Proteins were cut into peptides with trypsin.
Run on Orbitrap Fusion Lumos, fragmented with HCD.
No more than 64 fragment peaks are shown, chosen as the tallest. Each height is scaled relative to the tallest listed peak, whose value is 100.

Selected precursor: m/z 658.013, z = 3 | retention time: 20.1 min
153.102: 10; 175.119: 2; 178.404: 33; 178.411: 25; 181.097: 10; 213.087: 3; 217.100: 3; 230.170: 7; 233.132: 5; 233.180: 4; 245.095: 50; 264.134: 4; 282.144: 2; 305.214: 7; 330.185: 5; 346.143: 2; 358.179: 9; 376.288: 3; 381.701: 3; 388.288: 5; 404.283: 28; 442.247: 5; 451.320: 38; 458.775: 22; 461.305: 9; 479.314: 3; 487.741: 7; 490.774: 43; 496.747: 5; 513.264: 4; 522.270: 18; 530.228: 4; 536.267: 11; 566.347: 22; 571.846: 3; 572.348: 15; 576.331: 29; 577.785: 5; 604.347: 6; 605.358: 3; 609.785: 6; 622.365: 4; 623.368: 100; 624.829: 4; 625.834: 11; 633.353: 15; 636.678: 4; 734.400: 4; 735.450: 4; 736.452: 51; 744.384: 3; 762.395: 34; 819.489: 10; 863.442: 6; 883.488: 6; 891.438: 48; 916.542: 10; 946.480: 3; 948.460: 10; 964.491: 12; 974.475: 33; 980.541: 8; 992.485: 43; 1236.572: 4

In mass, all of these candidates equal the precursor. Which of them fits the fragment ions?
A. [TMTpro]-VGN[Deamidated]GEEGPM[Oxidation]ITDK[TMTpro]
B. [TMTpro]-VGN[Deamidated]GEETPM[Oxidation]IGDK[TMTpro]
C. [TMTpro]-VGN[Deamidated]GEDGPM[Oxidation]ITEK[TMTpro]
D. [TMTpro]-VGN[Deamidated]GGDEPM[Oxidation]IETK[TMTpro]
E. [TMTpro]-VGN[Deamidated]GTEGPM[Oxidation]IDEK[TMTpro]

Final answer: B, [TMTpro]-VGN[Deamidated]GEETPM[Oxidation]IGDK[TMTpro].

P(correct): 99%
Labelled peaks: int PM[Oxidation]-CO at 217.100; int PM[Oxidation] at 245.095; intact tag at 305.214; int TPM[Oxidation] at 346.143; int PM[Oxidation]I at 358.179; a1 at 376.288; b1 at 404.283; y5^2+ at 442.247; y1 at 451.320; y6-CH4SO^2+ at 458.775; b2 at 461.305; y6^2+ at 490.774; int PM[Oxidation]IGD at 530.228; y2 at 566.347; b3 at 576.331; y3-H2O at 605.358; y3 at 623.368; b4 at 633.353; precursor-CH4SO^3+ at 636.678; a5 at 734.400; y4 at 736.452; b5-H2O at 744.384; b5 at 762.395; y5-CH4SO at 819.489; a6 at 863.442; y5 at 883.488; b6 at 891.438; y6-CH4SO at 916.542; a7 at 964.491; b7-H2O at 974.475; y6 at 980.541; b7 at 992.485; b9 at 1236.572